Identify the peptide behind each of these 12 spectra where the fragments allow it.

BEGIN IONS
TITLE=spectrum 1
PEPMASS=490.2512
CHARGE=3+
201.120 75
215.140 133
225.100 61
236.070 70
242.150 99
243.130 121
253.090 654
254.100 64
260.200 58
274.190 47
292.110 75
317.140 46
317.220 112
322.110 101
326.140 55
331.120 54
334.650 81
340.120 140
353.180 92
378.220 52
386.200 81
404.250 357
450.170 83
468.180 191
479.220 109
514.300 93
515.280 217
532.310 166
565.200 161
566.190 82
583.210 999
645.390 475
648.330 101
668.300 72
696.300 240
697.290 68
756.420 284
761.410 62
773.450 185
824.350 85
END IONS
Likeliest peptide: DHSQDIQLQSGLK
Confidence: firm, 99%
Other candidates: none found
Modified residues: none; Molecular formula: C61H101N19O23; Calculated mass: 1467.7318 Da; Error: +0.0 ppm; Share of listed intensity explained: 81%; Neutral mass: 1467.732 Da
Ions assigned: b5 583.210, b2 253.090, y6 645.390, y4 404.250, y7-NH3 756.420, b6 696.300, y5-NH3 515.280, b4 468.180, y7 773.450, y5 532.310, b5-H2O 565.200, b3 340.120, y3 317.220, b3-H2O 322.110, int(IQ) 242.150, y5-H2O 514.300, b7 824.350, b4-H2O 450.170, b5-NH3 566.190, int(LQSG) 386.200, b5++ 292.110, a6 668.300, a2 225.100, y2 260.200, y7-H2O++ 378.220

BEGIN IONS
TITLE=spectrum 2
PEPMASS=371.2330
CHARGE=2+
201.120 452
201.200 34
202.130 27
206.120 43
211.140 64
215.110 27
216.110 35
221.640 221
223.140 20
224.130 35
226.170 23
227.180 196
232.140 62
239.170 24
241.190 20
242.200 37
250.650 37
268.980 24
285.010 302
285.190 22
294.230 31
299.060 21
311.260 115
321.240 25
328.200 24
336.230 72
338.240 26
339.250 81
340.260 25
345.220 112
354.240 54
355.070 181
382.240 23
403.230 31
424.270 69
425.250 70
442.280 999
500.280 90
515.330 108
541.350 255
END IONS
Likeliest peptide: SLVPIGR
Confidence: good, 90%
Other candidates: none found
Modified residues: none; Molecular formula: C33H60N10O9; Calculated mass: 740.4545 Da; Error: -4.1 ppm; Share of listed intensity explained: 54%; Neutral mass: 740.451 Da
Ions assigned: y4 442.280, b2 201.120, y5 541.350, y4++ 221.640, y3 345.220, y4-NH3 425.250, y2 232.140, y2-NH3 215.110, y3-NH3 328.200

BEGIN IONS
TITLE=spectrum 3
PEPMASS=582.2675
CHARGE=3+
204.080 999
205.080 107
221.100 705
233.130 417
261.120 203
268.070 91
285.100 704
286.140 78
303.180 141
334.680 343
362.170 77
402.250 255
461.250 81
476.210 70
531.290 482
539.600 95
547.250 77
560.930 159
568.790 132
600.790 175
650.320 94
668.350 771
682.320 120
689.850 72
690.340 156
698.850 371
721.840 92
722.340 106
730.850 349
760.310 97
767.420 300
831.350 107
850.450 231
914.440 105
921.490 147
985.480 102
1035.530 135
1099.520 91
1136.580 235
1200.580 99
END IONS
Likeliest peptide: unidentified
Neutral mass: 1743.781 Da

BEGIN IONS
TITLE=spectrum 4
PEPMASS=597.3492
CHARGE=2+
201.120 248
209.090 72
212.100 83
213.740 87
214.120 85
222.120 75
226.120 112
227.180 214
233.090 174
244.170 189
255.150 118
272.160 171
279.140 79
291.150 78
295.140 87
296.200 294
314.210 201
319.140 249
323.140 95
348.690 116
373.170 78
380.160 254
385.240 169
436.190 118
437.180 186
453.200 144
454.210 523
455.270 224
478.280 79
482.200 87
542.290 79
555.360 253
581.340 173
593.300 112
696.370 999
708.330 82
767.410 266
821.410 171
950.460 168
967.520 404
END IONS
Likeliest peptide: IISLAPGSPNPK
Confidence: firm, 99%
Other candidates: none found
Modified residues: none; Molecular formula: C54H92N14O16; Calculated mass: 1192.6816 Da; Error: +1.9 ppm; Share of listed intensity explained: 45%; Neutral mass: 1192.684 Da
Ions assigned: y7 696.370, y10 967.520, b3-H2O 296.200, y8 767.410, y4 455.270, b2 227.180, b3 314.210, y2 244.170, int(SLA) 272.160, y7++ 348.690, int(APG) 226.120, y5 542.290, y6-H2O++ 291.150

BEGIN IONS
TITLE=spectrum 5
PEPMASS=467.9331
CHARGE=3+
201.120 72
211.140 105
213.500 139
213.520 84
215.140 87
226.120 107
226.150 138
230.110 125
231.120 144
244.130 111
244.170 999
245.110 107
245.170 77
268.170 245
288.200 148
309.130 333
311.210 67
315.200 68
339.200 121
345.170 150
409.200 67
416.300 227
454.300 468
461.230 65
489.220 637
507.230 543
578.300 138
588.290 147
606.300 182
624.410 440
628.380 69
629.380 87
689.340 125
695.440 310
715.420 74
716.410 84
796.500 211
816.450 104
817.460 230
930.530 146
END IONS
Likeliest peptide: HGGGPTVTAGLPLPK
Confidence: firm, 99%
Other candidates: none found
Modified residues: none; Molecular formula: C63H104N18O18; Calculated mass: 1400.7776 Da; Error: -0.1 ppm; Share of listed intensity explained: 64%; Neutral mass: 1400.777 Da
Ions assigned: y2 244.170, b6-H2O 489.220, b6 507.230, y4 454.300, y6 624.410, b4 309.130, y7 695.440, y8 796.500, b7 606.300, b8-H2O++ 345.170, b7-H2O 588.290, a7 578.300, b8-H2O 689.340, int(AGLP) 339.200, b6-H2O++ 245.110, b10-H2O++ 409.200

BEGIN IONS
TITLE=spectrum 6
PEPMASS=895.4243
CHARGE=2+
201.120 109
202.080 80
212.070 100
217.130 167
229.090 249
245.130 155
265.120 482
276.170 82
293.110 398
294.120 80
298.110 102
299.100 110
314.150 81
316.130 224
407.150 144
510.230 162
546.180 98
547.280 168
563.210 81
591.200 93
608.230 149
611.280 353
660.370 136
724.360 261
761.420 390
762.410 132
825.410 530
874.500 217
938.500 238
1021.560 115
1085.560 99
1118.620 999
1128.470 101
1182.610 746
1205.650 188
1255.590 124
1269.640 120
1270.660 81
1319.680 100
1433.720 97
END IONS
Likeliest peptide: YENNSPFLTITSM(+15.99)TR
Confidence: firm, 99%
Other candidates: none found
Modified residues: oxidation on M13; Molecular formula: C77H120N20O27S; Calculated mass: 1788.8353 Da; Error: -0.7 ppm; Share of listed intensity explained: 70%; Neutral mass: 1788.834 Da
Ions assigned: y10-CH4SO 1118.620, y10 1182.610, y7 825.410, a2 265.120, b2 293.110, y5 611.280, y6 724.360, int(NN) 229.090, y8 938.500, y11-CH4SO 1205.650, y5-CH4SO 547.280, y4 510.230, b5 608.230, b3 407.150, y11 1269.640, y9-CH4SO 1021.560, y12-CH4SO 1319.680, y9 1085.560, y13-CH4SO 1433.720, b5-NH3 591.200, y2 276.170, int(NS) 202.080

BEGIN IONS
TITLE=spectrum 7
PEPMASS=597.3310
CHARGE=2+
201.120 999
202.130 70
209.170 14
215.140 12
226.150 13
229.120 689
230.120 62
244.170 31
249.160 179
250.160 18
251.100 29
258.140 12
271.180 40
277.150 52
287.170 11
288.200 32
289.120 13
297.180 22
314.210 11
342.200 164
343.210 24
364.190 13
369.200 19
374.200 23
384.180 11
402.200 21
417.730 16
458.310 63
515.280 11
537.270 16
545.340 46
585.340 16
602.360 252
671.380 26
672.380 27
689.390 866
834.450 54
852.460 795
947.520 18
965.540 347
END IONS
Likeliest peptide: DILYSGSGILR
Confidence: firm, 99%
Other candidates: none found
Modified residues: none; Molecular formula: C53H88N14O17; Calculated mass: 1192.6452 Da; Error: +1.9 ppm; Share of listed intensity explained: 87%; Neutral mass: 1192.647 Da
Ions assigned: a2 201.120, y7 689.390, y8 852.460, b2 229.120, y9 965.540, y6 602.360, b3 342.200, y4 458.310, y8-H2O 834.450, y5 545.340, y2-NH3 271.180, y2 288.200, int(YS) 251.100, y7-NH3 672.380, y7-H2O 671.380, y9-H2O 947.520, y8-H2O++ 417.730, y6-NH3 585.340, a3 314.210

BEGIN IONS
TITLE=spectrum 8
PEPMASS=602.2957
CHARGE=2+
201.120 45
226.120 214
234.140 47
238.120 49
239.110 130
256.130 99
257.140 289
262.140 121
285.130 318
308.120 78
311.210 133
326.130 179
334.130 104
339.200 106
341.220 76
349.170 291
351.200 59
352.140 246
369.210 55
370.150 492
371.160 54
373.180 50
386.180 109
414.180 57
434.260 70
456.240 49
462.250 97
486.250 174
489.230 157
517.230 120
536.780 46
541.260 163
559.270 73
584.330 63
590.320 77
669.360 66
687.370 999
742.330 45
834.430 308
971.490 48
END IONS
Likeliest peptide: MTHFPGAISDK
Confidence: firm, 99%
Other candidates: none found
Modified residues: none; Molecular formula: C53H82N14O16S; Calculated mass: 1202.5754 Da; Error: +1.2 ppm; Share of listed intensity explained: 65%; Neutral mass: 1202.577 Da
Ions assigned: y7 687.370, b3 370.150, y8 834.430, y3 349.170, b3-H2O 352.140, int(PGA) 226.120, y9++ 486.250, int(PGAISD) 541.260, a4 489.230, y2 262.140, b4 517.230, int(THF) 386.180, int(PGAI) 339.200, y4 462.250, y6 590.320, y7-H2O 669.360, y9 971.490, y10++ 536.780, b7 742.330

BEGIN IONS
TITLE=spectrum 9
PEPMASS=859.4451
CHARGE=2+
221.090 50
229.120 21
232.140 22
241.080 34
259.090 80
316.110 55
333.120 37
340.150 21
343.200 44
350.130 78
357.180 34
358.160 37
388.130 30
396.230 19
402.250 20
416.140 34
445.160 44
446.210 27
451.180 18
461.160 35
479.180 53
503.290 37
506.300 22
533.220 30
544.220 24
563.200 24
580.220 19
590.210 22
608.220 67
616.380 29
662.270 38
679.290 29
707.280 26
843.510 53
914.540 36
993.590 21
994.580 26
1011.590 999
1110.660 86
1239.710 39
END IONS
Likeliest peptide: YGEEEVPAGGIITGIGR
Confidence: firm, 99%
Other candidates: none found
Modified residues: none; Molecular formula: C75H120N20O26; Calculated mass: 1716.8683 Da; Error: +4.3 ppm; Share of listed intensity explained: 82%; Neutral mass: 1716.876 Da
Ions assigned: y11 1011.590, y12 1110.660, int(EE) 259.090, b3 350.130, b5 608.220, b4 479.180, y9 843.510, b2 221.090, y13 1239.710, int(EEV) 358.160, y5 503.290, y10 914.540, b4-H2O 461.160, int(EE-H2O) 241.080, y6 616.380, a6 679.290, y11-NH3 994.580, b6 707.280, b5-H2O 590.210, y11++ 506.300, y2 232.140, int(EEV-H2O) 340.150, y11-H2O 993.590, int(EV) 229.120, y4 402.250, a5 580.220, a4 451.180

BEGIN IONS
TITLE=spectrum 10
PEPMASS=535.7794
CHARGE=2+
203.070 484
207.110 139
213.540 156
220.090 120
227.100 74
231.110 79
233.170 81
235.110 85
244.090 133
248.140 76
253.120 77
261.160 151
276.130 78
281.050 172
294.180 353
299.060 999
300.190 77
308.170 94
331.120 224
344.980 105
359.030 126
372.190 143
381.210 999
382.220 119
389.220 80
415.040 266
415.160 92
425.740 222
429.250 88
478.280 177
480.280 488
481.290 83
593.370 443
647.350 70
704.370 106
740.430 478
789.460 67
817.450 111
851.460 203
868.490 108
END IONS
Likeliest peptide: SDQFLVSFK
Confidence: firm, 99%
Other candidates: none found
Modified residues: none; Molecular formula: C50H75N11O15; Calculated mass: 1069.5444 Da; Error: -0.2 ppm; Share of listed intensity explained: 54%; Neutral mass: 1069.544 Da
Ions assigned: y3 381.210, y4 480.280, b2 203.070, y6 740.430, y5 593.370, y2 294.180, b3 331.120, y7-H2O++ 425.740, y7-NH3 851.460, int(FL) 261.160, int(DQ) 244.090, y7 868.490, int(QFL) 389.220, int(LVS) 300.190

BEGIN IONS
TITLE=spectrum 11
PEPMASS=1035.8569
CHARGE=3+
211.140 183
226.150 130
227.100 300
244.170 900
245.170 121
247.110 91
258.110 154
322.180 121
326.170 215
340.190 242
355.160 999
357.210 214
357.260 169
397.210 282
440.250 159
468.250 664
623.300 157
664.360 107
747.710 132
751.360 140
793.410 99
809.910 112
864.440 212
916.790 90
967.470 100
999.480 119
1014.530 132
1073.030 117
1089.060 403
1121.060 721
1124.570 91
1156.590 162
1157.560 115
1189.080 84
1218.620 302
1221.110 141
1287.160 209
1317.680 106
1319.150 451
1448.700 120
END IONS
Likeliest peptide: LPEQPVEAPPEIADSSM(+15.99)TRPQESLELPK isolated at M+1
Confidence: fair, 80%
Other candidates: LPEQPVEAPPEIADSSMTRP(+15.99)QESLELPK isolated at M+1, speculative, 5%
These differ only in where the modification sits.
Neutral mass: 3104.549 Da (M+1 peak)
Ions assigned, assuming the first: int(PEQ) 355.160, y2 244.170, y20++ 1121.060, b4 468.250, y24++ 1319.150, y20-CH4SO++ 1089.060, int(PVEA) 397.210, b3 340.190, int(PVE) 326.170, b8 864.440, y24-CH4SO++ 1287.160, b2 211.140, y21++ 1156.590, a4 440.250, int(EQ) 258.110, y22++ 1221.110, b3-H2O 322.180, b20-NH3++ 1073.030, y14++ 809.910, b6 664.360, b7 793.410

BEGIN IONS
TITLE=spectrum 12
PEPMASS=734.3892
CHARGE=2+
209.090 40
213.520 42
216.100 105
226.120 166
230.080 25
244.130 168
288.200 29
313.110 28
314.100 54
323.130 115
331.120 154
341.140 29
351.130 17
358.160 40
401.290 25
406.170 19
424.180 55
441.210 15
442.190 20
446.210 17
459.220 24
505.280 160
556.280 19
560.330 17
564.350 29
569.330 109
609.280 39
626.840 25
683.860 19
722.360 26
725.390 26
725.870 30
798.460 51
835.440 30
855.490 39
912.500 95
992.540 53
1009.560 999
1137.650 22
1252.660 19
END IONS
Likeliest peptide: TNDKPGGPHYILR
Confidence: firm, 99%
Other candidates: none found
Modified residues: none; Molecular formula: C65H102N20O19; Calculated mass: 1466.7630 Da; Error: +0.6 ppm; Share of listed intensity explained: 79%; Neutral mass: 1466.764 Da
Ions assigned: y9 1009.560, int(DK) 244.130, y9++ 505.280, b3 331.120, y10++ 569.330, b2 216.100, y8 912.500, b3-NH3 314.100, y9-NH3 992.540, y6 798.460, int(PGGPHY) 609.280, y7 855.490, prec-NH3++ 725.870, y2 288.200, y4 564.350, b3-H2O 313.110, prec-H2O++ 725.390, y11++ 626.840, y3 401.290, b4 459.220, y10 1137.650, b4-NH3 442.190, b5 556.280, y12++ 683.860, y11 1252.660, int(PGGPH) 446.210, b4-H2O 441.210

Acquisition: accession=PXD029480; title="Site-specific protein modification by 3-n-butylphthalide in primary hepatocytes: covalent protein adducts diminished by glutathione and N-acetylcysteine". The analysed material came from Rattus norvegicus. The study compares the hepatotoxicity of 3-n-butylphthalide and its major metabolites in primary human and rat hepatocytes, and maps covalent protein adducts formed by the reactive metabolite 3-OH-NBP. It also tests whether glutathione or N-acetylcysteine reduces these adducts. The single deposited run appears to be a control sample from rat hepatocytes. Digestion was done with trypsin. Instrument = Q Exactive HF-X.